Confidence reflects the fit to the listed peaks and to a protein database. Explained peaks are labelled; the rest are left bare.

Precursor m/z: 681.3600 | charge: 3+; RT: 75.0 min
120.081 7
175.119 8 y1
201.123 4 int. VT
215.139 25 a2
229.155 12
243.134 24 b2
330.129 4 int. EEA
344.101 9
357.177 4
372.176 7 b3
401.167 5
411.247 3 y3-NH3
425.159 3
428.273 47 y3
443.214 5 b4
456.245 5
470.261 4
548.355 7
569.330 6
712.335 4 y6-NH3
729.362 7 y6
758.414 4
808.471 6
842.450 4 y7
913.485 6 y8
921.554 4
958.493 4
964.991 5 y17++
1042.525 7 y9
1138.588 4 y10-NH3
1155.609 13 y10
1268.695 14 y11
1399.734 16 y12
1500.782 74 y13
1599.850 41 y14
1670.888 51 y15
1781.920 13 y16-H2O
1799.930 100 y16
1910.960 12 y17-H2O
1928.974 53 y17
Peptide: IEEAVTMILEAIGEDPRR
Conf.: near certain, 99%
Modifications: none | Calculated mass: 2041.0514 Da | Bond coverage: 14 of 17 | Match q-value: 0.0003 | Neutral mass: 2041.058 Da | Residues the ladder does not order: G13-D15, P16-R17

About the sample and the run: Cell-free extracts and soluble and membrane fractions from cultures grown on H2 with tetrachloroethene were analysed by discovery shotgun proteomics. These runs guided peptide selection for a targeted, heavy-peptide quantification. Enzymatic digestion was performed using trypsin. The peptides were measured on Orbitrap Exploris 480.